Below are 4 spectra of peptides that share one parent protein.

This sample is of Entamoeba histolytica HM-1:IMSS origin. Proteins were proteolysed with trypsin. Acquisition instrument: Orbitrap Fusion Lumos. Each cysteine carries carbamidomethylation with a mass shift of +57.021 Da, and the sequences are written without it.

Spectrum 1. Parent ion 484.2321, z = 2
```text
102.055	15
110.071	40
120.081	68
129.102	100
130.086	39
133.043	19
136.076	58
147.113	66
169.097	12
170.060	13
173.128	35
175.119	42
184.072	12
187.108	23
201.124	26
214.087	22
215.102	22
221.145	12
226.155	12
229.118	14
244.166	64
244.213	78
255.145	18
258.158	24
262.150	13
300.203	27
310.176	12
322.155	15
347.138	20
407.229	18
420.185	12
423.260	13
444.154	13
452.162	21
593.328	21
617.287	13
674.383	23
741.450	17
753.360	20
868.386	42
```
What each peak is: 129.10 = y1-H2O, 130.09 = y1-NH3, 133.04 = C(cam) immonium, 136.08 = Y immonium, 147.11 = y1, 187.11 = a2, 215.10 = b2, 226.16 = y2-H2O, 244.17 = y2, 347.14 = a3, 407.23 = y3, 444.15 = b4-H2O, 593.33 = y5, 753.36 = y6, 868.39 = y7
Interpretation: VDCSVYPK (prob. 99%)

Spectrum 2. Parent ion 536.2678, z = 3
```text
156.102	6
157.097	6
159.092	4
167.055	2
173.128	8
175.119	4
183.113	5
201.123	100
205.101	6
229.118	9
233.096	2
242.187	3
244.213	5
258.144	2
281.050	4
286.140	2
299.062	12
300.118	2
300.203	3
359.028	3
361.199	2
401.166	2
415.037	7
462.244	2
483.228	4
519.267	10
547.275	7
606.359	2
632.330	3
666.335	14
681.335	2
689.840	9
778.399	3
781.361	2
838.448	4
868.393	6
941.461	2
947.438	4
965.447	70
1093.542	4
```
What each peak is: 159.09 = W immonium, 175.12 = y1, 201.12 = a2, 229.12 = b2, 242.19 = int(LK), 286.14 = int(IDG), 300.12 = int(PSD), 361.20 = y2, 401.17 = b4, 462.24 = y3, 483.23 = y8^2, 519.27 = y4, 547.28 = y9^2, 632.33 = y11^2, 666.34 = y5, 689.84 = y12^2, 781.36 = y6, 868.39 = y7, 941.46 = b9, 947.44 = y8-H2O, 965.45 = y8, 1093.54 = y9
Interpretation: DIDGLKPSDFGTWR (prob. 99%)

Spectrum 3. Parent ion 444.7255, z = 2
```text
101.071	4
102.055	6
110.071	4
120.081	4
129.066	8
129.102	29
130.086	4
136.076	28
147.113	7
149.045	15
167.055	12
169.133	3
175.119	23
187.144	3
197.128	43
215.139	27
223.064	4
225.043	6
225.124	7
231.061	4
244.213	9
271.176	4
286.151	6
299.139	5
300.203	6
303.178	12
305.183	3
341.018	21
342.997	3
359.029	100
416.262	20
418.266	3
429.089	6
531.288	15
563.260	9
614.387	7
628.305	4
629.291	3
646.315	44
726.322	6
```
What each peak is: 101.07 = Q immonium, 102.06 = a1, 175.12 = y1, 215.14 = a2, 225.12 = b2-H2O, 286.15 = y2-NH3, 303.18 = y2, 416.26 = y3, 531.29 = y4, 628.31 = y5-H2O, 629.29 = y5-NH3, 646.32 = y5
Interpretation: EIDDLQR (prob. 99%)

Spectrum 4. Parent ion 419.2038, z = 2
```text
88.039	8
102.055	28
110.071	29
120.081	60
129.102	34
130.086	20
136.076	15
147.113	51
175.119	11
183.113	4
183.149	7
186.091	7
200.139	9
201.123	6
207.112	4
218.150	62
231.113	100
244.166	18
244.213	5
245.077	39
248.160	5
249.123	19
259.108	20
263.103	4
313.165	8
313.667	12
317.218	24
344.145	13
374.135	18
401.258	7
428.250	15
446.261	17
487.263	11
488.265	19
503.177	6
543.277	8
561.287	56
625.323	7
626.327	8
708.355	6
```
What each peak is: 88.04 = D immonium, 102.06 = a1, 120.08 = F immonium, 129.10 = y1-H2O, 130.09 = y1-NH3, 147.11 = y1, 200.14 = y2-H2O, 201.12 = y2-NH3, 218.15 = y2, 245.08 = int(DE), 249.12 = a2, 259.11 = b2-H2O, 263.10 = int(FD), 317.22 = y3, 344.15 = int(DEV), 374.14 = b3-H2O, 428.25 = y4-H2O, 446.26 = y4, 503.18 = b4-H2O, 543.28 = y5-H2O, 561.29 = y5, 708.36 = y6
Interpretation: EFDEVAK (prob. 99%)

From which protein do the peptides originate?
protein disulfide-isomerase (EHI_133970, C4M1M6).

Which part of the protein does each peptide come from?
VDCSVYPK (186-193), DIDGLKPSDFGTWR (241-254), EFDEVAK (255-261), EIDDLQR (323-329).

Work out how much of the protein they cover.
36 of 339 residues (11%).